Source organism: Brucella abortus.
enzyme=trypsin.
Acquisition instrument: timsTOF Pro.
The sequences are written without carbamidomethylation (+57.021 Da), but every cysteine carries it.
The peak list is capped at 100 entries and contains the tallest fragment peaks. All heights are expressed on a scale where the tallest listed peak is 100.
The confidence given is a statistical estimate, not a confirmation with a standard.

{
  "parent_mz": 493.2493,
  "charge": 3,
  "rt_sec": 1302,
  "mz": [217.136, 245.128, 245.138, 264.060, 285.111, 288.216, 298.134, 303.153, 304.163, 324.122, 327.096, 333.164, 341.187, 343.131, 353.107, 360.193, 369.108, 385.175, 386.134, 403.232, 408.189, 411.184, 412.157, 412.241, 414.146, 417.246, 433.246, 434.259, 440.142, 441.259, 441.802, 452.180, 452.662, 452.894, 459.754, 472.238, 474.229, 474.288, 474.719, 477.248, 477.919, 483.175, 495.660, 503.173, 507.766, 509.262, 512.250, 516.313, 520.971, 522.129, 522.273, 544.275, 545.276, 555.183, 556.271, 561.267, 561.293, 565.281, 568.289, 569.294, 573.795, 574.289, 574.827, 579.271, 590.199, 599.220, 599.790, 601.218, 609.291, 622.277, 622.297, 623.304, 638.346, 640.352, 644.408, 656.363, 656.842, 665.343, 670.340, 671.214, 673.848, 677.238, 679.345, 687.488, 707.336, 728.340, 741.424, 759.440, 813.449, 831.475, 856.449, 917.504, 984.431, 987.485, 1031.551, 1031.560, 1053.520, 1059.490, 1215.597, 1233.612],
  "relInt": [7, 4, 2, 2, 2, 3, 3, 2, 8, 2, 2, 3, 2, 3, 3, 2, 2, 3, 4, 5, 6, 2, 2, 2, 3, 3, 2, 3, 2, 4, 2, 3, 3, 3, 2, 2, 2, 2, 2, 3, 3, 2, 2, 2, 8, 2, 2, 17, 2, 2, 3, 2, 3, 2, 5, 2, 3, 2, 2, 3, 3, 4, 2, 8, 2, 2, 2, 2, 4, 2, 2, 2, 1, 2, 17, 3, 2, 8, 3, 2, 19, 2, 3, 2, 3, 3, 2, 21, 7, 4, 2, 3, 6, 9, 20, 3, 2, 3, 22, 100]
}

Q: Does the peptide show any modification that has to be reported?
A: Nope.

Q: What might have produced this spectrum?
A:
  MISDNSADKLVER | confident

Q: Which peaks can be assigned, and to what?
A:
mz,ion
217.136,a(2)
245.128,b(2)
304.163,y(2)
403.232,y(3)
507.766,y(9)-NH3(2+)
516.313,y(4)
565.281,y(10)-NH3(2+)
573.795,y(10)(2+)
579.271,b(11)-NH3(2+)
644.408,y(5)
665.343,y(12)-NH3(2+)
673.848,y(12)(2+)
741.424,y(6)-H2O
759.440,y(6)
813.449,y(7)-NH3
917.504,y(8)
1031.551,y(9)
1215.597,y(11)-H2O
1233.612,y(11)

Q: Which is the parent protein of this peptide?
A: PmbA (pmbA, Q579N4), residues 1 to 13.

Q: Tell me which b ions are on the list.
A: b2.

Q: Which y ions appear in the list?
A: y2, y3, y4, y5, y6, y8, y9, y10, y11 and y12.

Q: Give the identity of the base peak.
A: m/z 1233.612 is assigned as y(11), that is, the last 11 residues (SDNSADKLVER), charge 1+.